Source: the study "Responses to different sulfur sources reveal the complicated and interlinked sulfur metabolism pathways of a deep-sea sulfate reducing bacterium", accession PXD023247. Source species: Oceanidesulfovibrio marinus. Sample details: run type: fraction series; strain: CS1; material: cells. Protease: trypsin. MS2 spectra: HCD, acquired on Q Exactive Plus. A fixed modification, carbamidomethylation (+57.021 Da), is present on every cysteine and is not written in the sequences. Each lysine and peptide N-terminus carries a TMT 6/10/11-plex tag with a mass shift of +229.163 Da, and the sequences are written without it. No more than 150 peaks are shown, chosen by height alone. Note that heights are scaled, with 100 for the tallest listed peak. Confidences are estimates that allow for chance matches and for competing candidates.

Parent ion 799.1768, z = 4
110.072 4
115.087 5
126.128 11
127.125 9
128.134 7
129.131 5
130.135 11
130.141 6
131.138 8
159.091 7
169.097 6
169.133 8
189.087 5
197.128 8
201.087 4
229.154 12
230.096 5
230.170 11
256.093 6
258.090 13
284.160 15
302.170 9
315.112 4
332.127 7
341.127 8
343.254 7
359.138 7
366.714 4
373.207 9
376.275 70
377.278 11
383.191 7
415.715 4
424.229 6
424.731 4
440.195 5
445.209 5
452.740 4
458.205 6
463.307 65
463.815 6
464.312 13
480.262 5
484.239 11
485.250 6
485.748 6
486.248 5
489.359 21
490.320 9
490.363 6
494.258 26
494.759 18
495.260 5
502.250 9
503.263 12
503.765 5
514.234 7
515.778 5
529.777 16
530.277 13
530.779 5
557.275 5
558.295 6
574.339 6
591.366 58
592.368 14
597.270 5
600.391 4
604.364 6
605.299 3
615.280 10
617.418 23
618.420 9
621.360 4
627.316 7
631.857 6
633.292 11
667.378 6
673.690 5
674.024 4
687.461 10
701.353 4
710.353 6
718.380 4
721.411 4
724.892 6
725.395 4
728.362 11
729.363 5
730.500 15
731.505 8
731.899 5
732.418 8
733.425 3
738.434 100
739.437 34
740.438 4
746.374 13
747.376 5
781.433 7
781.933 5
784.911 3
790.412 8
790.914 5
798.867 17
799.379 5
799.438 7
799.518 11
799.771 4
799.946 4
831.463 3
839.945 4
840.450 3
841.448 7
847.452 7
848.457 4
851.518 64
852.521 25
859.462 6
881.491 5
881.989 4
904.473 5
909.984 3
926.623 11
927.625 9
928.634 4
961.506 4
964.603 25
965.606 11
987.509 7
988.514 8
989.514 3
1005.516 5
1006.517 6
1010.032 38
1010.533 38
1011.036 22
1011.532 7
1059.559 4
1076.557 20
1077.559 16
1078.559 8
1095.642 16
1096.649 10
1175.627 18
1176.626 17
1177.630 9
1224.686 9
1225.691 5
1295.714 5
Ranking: unassigned
Measured neutral mass: 3192.678 Da